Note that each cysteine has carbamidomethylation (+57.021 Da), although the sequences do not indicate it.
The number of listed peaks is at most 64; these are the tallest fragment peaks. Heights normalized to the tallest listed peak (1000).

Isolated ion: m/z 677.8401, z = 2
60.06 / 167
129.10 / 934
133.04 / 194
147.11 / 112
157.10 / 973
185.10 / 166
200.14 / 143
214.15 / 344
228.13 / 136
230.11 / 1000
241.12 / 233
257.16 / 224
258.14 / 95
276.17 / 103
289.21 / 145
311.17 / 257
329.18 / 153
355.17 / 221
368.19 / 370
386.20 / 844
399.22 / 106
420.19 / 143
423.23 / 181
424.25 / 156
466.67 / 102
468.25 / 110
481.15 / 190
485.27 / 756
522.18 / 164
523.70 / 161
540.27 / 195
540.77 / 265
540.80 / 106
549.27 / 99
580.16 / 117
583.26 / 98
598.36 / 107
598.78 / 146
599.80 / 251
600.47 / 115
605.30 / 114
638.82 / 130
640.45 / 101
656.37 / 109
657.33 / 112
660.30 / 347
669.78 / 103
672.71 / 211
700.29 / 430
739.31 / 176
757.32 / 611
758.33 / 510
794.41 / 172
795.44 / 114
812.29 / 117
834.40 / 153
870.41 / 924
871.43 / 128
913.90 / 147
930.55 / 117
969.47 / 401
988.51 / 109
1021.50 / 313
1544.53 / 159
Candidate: (carb)-ITQVISSCFTR
Confidence: 90%
Other contenders: none close
PTMs: carbamylation on the N-terminus; Monoisotopic mass: 1353.6711 Da; Share of listed intensity explained: 55%; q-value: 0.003; Neutral mass: 1353.666 Da; Residues the ladder does not order: T10-R11
Assignments:
  276.17 y2
  423.23 y3
  583.26 y4
  757.32 y6
  870.41 y7
  969.47 y8
  549.27 y9++
  599.80 y10++
  157.10 b1
  258.14 b2
  386.20 b3
  485.27 b4
  598.36 b5
  739.31 y6-H2O
  540.27 y9-H2O++
  368.19 b3-H2O
  468.25 b4-NH3
  129.10 a1
  200.14 int. QV-CO
  228.13 int. QV
  230.11 int. TQ
  329.18 int. TQV
  133.04 imm C(cam)

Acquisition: enzyme=trypsin. MS2 fragmentation method: CID.